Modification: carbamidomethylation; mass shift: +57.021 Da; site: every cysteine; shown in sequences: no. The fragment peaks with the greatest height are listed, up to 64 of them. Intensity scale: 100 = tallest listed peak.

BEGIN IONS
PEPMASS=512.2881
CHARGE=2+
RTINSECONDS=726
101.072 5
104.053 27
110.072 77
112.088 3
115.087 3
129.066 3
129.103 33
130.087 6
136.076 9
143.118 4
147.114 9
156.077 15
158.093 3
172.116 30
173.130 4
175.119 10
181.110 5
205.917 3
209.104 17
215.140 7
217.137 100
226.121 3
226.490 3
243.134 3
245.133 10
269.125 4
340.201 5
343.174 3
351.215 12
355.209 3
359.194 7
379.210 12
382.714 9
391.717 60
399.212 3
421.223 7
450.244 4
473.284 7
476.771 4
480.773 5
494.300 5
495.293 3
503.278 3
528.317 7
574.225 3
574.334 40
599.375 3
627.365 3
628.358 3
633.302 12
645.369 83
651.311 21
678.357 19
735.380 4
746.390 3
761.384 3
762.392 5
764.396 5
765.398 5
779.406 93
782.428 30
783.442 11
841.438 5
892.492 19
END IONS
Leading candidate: AGIHATLNAR - firm, 99%
Modifications: none
Elemental formula: C43H74N16O13
Precursor error: -0.5 ppm
Explained intensity: 40%
Bonds covered: 7 of 9
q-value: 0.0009
From protein: DNA replication licensing factor MCM6 (MCM6, P53091)
Organism: Saccharomyces cerevisiae
Residues whose order the peaks leave open: L7-A9
Fragment assignments: a2 at 101.072; imm. H at 110.072; imm. R-NH3 at 112.088; b2 at 129.066; y1-NH3 at 158.093; y1 at 175.119; y3-NH3 at 343.174; a4 at 351.215; b4 at 379.210; y7-H2O++ at 382.714; y7++ at 391.717; b5 at 450.244; y4 at 473.284; y9++ at 476.771; y5 at 574.334; y6-H2O at 627.365; y6 at 645.369; y7-NH3 at 765.398; y7 at 782.428

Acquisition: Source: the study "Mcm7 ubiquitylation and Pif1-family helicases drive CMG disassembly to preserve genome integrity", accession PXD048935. Biological source: Saccharomyces cerevisiae. The study asks which proteins partner with the F-box protein Dia2 of the SCF-Dia2 ubiquitin ligase in budding yeast, and which partners depend on the Dia2 TPR domain. Protein A-tagged Dia2 or Dia2∆TPR was immunoprecipitated from S-phase cell extracts. Controls were TAP tag alone and TAP-tagged Sld5 of the CMG helicase. The sample: strain: W303 background; material: cell extract immunoprecipitate; time: mid S-phase; extract: IgG immunoprecipitation, gel lane cut into 40 slices. The peptides come from proteins digested with trypsin. The data come from Orbitrap Exploris 480.